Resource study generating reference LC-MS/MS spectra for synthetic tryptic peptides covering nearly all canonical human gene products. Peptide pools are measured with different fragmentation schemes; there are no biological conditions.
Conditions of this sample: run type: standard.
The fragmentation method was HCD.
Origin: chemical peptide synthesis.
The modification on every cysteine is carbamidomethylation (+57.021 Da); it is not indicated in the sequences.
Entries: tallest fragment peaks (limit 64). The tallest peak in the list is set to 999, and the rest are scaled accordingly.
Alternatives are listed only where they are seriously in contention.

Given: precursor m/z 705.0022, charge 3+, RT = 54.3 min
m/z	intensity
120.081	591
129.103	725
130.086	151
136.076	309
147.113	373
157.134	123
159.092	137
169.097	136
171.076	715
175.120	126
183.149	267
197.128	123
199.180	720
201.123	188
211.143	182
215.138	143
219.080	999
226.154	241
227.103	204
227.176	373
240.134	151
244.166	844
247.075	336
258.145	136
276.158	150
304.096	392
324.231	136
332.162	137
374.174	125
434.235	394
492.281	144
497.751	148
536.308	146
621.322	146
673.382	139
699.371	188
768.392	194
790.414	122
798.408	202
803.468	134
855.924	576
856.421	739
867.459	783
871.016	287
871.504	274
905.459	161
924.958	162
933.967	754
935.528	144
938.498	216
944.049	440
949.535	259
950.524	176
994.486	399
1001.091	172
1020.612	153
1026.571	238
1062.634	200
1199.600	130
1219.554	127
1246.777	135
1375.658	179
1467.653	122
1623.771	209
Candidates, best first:
1) DMGVDEESIRNLFDFTPK	very likely, 90%
Chemical formula: C92H141N23O32S
Calculated monoisotopic mass: 2111.9834 Da
Mass error: +0.7 ppm
Intensity explained: 47%
Backbone bonds with an ion: 8 of 17
Stretches of unproven order: D1-M2, E6-N11, L12-D14, F15-T16
Fragment ions:
120.081	591	immonium F
129.103	725	y1-H2O
130.086	151	y1-NH3
136.076	309	unknown
147.113	373	y1
157.134	123	unknown
159.092	137	unknown
169.097	136	unknown
171.076	715	unknown
175.120	126	unknown
183.149	267	unknown
197.128	123	unknown
199.180	720	unknown
201.123	188	unknown
211.143	182	unknown
215.138	143	unknown
219.080	999	a2
226.154	241	y2-H2O
227.103	204	unknown
227.176	373	unknown
240.134	151	unknown
244.166	844	y2
247.075	336	b2
258.145	136	unknown
276.158	150	unknown
304.096	392	b3
324.231	136	unknown
332.162	137	unknown
374.174	125	unknown
434.235	394	y7++
492.281	144	y4
497.751	148	unknown
536.308	146	unknown
621.322	146	unknown
673.382	139	unknown
699.371	188	unknown
768.392	194	unknown
790.414	122	unknown
798.408	202	y13++
803.468	134	unknown
855.924	576	y14++
856.421	739	y14++ isotope
867.459	783	y7
871.016	287	unknown
871.504	274	unknown
905.459	161	y15++
924.958	162	y16-H2O++
933.967	754	y16++
935.528	144	unknown
938.498	216	unknown
944.049	440	unknown
949.535	259	unknown
950.524	176	unknown
994.486	399	unknown
1001.091	172	unknown
1020.612	153	unknown
1026.571	238	unknown
1062.634	200	unknown
1199.600	130	unknown
1219.554	127	unknown
1246.777	135	unknown
1375.658	179	unknown
1467.653	122	unknown
1623.771	209	unknown